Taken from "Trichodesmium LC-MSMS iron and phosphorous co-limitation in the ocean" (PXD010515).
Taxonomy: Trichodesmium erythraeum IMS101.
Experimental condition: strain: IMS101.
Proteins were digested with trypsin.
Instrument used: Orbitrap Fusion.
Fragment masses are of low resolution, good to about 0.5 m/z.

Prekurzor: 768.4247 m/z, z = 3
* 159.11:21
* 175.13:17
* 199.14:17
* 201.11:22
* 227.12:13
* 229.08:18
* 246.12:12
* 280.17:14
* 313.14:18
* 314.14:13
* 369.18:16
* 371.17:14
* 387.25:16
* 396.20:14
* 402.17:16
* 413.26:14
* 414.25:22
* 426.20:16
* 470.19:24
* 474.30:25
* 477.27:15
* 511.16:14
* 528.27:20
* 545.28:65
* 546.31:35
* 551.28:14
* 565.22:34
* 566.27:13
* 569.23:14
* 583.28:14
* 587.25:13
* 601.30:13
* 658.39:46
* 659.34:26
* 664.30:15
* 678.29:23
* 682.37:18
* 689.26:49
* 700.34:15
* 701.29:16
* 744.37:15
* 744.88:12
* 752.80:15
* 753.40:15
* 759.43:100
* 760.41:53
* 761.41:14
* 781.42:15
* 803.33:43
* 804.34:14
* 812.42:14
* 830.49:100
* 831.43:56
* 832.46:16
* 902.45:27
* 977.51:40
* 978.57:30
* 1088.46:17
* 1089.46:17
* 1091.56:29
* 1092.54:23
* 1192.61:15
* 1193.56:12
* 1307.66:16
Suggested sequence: VEGTTVLVPTNTNFATIASVIR
Confidence: 99%
Modifications: none | Molecular formula: C102H171N27O33 | Monoisotopic mass: 2302.2533 Da | Error: -0.4 ppm | Intensity explained: 57% | Bond coverage: 14 of 21 | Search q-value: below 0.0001 | Protein: DegT/DnrJ/EryC1/StrS aminotransferase (Tery_4955, Q10V55) | Location: 76-97 | Species: Trichodesmium erythraeum
Peak assignments: 759.43 y7, 830.49 y8, 545.28 y5, 831.43 y8 isotope, 760.41 y7 isotope, 658.39 y6, 977.51 y9, 978.57 y9 isotope, 1091.56 y10, 659.34 y6 isotope, 474.30 y4, 470.19 b5-H2O, 1092.54 y10 isotope, 201.11 a2, 528.27 y5-NH3, 229.08 b2, 682.37 b7-H2O, 175.13 y1, 387.25 y3, 369.18 b4-H2O or y3-H2O, 664.30 b13 2+, 752.80 y14 2+, 781.42 b8-H2O, 700.34 b7, 1192.61 y11, 569.23 b6-H2O, 812.42 y8-H2O, 587.25 b6, 1193.56 y11 isotope